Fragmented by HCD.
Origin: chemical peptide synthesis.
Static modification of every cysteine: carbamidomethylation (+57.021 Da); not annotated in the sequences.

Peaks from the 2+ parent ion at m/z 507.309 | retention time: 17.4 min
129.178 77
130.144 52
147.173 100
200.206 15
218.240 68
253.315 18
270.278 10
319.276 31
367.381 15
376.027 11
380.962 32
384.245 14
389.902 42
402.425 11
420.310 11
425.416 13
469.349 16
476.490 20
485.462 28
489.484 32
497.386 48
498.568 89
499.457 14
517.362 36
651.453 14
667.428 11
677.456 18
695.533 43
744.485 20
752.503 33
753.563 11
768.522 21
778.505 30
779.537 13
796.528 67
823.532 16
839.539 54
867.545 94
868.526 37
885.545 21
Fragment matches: none
Assignment: LRNLPTTAK, probability 60%
Precursor neutral mass: 1012.603 Da